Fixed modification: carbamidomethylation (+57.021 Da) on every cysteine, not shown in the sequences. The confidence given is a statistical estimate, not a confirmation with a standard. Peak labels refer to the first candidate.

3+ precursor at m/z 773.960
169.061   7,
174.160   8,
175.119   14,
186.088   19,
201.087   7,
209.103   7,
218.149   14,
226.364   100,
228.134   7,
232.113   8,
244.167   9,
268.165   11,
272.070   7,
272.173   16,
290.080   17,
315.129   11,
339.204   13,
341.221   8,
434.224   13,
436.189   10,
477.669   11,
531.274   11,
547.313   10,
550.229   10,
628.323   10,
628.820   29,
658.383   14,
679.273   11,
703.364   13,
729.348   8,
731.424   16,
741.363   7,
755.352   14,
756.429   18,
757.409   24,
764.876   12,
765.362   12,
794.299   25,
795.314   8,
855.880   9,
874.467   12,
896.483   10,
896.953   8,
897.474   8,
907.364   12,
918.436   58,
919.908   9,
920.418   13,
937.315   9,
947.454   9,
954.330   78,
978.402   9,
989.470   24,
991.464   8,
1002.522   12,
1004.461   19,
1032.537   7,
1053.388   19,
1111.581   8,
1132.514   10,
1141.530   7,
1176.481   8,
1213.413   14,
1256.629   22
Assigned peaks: 436.189: y3 +CEK | 550.229: y4 +N | 679.273: y5 +E | 794.299: y6 +D | 954.330: y7 +C | 477.669: y7^2+ | 1053.388: y8 +V | 1213.413: y9 +C | 186.088: b2 +AN | 315.129: b3 +E | 907.364: b8 | 978.402: b9 +A | 937.315: y7-NH3 | 169.061: b2-NH3
Proposed peptides:
- ANEPCTSFAECVCDENCEK (prob. 0.99)
Chemical formula: C90H138N26O38S4; Calculated mass: 2318.8548 Da; Intensity explained: 25%; Cleavages seen: 11 of 18; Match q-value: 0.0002; Protein: Nuclear receptor coactivator 4 (NCOA4, Q13772); Location: 406-424; Species: Homo sapiens; Neutral mass: 2318.858 Da; Order not shown by the fragments: A1-N2, P4-F8, C17-K19

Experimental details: The sample derives from Homo sapiens. Sample conditions: strain: MCF7; material: cells; extract: pan-14-3-3 immunoprecipitation. The digesting enzyme was trypsin. Recorded with HCD fragmentation (instrument: Orbitrap Exploris 480).